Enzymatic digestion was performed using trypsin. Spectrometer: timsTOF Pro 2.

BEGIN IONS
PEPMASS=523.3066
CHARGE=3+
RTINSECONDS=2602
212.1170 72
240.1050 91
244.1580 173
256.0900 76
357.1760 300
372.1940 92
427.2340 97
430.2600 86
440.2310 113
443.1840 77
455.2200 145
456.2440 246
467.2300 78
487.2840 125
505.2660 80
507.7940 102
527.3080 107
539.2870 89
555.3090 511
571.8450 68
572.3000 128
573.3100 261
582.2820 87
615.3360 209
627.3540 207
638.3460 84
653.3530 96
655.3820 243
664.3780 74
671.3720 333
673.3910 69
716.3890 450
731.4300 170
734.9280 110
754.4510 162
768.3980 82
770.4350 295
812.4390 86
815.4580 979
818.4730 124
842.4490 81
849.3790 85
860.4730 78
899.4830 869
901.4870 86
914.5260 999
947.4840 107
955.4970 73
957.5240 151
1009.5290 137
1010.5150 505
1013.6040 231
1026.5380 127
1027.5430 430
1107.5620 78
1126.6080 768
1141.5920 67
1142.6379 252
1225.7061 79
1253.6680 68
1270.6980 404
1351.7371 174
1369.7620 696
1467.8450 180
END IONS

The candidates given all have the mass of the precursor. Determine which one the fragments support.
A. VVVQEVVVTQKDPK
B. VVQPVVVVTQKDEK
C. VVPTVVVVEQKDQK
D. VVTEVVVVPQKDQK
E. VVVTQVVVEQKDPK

Answer: A (VVVQEVVVTQKDPK). Matched b and y ions by option: 11 for A, 2 for B, 2 for C, 2 for D and 5 for E.

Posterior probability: 99%
Peak annotations:
357.1760	int(VQE)
456.2440	int(VVQE)
487.2840	y4
555.3090	b5
615.3360	y5
716.3890	y6
734.9280	y13^2
815.4580	y7
914.5260	y8
1013.6040	y9
1142.6379	y10
1253.6680	y11-NH3
1270.6980	y11
1351.7371	y12-H2O
1369.7620	y12